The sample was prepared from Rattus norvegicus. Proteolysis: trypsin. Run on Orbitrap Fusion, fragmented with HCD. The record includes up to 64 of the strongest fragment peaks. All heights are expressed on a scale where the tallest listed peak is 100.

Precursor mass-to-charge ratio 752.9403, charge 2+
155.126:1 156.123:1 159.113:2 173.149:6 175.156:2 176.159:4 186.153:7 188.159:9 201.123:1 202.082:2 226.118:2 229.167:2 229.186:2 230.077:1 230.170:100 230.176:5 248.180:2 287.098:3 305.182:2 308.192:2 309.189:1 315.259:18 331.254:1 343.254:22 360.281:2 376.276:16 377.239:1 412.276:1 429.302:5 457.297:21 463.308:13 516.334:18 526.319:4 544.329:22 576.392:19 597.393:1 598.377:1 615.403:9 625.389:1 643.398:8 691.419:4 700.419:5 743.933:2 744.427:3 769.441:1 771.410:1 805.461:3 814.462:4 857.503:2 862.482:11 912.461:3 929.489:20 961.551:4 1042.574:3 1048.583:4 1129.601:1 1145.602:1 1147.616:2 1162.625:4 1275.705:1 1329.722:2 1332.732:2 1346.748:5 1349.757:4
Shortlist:
* (+229.16)-LNSVGNDLSK(+229.16), almost certain
Chemical formula: C59[13C]8H115N15[15N]2O21 | Calculated monoisotopic mass: 1503.8663 Da | Share of listed intensity explained: 82% | Bonds covered: 9 of 9 | Measured neutral mass: 1503.866 Da
Ion assignments: 376.276 = y1; 463.308 = y2; 576.392 = y3; 691.419 = y4; 805.461 = y5; 862.482 = y6; 961.551 = y7; 1048.583 = y8; 1162.625 = y9; 343.254 = b1; 457.297 = b2; 544.329 = b3; 643.398 = b4; 700.419 = b5; 814.462 = b6; 929.489 = b7; 1042.574 = b8; 1129.601 = b9; 1145.602 = y9-NH3; 526.319 = b3-H2O; 625.389 = b4-H2O; 912.461 = b7-NH3; 315.259 = a1; 429.302 = a2; 516.334 = a3; 615.403 = a4; 743.933 = prec-H2O(2+); 744.427 = prec-NH3(2+); 201.123 = internal LS; 202.082 = internal NS; 230.077 = internal ND; 287.098 = internal GND; 230.170 = cleaved tag